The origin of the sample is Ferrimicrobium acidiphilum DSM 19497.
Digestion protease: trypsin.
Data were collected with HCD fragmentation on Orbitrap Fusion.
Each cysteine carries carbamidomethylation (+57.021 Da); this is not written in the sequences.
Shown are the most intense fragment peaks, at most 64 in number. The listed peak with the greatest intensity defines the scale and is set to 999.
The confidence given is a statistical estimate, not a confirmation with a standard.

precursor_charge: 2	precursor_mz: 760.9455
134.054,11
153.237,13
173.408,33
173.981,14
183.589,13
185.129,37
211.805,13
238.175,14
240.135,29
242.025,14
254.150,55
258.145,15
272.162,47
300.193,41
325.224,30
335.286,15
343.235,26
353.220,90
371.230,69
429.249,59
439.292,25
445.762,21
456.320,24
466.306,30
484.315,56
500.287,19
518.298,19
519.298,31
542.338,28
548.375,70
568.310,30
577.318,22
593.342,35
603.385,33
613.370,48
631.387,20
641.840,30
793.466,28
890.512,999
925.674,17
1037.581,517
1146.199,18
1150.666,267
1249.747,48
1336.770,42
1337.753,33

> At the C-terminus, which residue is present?
Arginine (R)

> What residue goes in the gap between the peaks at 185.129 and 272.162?
The distance between the peaks is 87.033, which fits the residue mass of serine (S), 87.032.

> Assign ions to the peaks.
- 185.129: b2
- 240.135: ASV-H2O internal
- 254.150: b3-H2O
- 258.145: ASV internal
- 272.162: b3
- 300.193: SVL internal
- 343.235: a4
- 353.220: b4-H2O
- 371.230: b4
- 445.762: y8^2+
- 456.320: a5
- 466.306: b5-H2O
- 484.315: b5
- 519.298: y9^2+
- 593.342: y5
- 603.385: a6
- 613.370: b6-H2O
- 631.387: b6
- 793.466: y7
- 890.512: y8
- 1037.581: y9
- 1150.666: y10
- 1249.747: y11
- 1336.770: y12

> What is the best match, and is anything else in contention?
1. LASVLFPSIATFVR (0.99)